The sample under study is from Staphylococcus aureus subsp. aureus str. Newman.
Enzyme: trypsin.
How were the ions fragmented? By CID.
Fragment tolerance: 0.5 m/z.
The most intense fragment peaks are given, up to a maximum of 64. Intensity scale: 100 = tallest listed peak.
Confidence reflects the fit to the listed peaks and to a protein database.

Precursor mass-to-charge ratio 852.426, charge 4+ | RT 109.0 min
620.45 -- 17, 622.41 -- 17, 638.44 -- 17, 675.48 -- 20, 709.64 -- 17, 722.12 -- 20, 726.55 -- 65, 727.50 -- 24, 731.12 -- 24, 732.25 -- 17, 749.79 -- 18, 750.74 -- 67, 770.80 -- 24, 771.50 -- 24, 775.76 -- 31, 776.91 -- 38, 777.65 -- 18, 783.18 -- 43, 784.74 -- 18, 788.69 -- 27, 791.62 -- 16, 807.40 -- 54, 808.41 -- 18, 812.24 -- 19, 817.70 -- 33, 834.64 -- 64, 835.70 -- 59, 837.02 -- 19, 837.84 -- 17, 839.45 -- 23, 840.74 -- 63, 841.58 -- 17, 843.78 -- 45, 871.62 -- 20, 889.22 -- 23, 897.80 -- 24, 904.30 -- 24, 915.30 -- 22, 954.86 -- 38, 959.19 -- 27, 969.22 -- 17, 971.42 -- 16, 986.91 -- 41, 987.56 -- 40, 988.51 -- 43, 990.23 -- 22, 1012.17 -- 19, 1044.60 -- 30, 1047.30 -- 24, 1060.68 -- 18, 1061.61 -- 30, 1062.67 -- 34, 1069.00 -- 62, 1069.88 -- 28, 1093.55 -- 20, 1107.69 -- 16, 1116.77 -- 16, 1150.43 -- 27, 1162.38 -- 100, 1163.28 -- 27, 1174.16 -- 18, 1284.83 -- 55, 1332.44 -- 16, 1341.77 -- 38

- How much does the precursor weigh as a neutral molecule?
  That works out to 3405.675 Da: (m/z − 1.00728) × 4.

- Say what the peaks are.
  722.12 y13 2+, 726.55 y7, 727.50 y7 M+1, 750.74 y21 3+ or y14 2+, 783.18 y22 3+, 807.40 y15 2+, 840.74 y8, 841.58 y8 M+1, 871.62 y16 2+, 915.30 y17 2+, 954.86 b16 2+, 986.91 y19 2+, 987.56 y9, 988.51 b26 3+, 1044.60 b8-NH3 or y28 3+, 1047.30 b18 2+, 1061.61 b8, 1069.00 y20 2+, 1162.38 b20 2+

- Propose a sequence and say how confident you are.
  LYESNKYYPIYGSSELGKDDPFNPAIALNK, probability 0.99

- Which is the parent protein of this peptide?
  Protein DltD (dltD, A0A0H3K6Z5), residues 57 to 86.

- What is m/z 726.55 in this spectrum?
  The ion y7 gives the peak at m/z 726.55; it corresponds to the last 7 residues (PAIALNK), charge 1+.

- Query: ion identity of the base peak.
  The identity of the m/z 1162.38 peak is b20 2+: the first 20 residues (LYESNKYYPIYGSSELGKDD), charge 2+.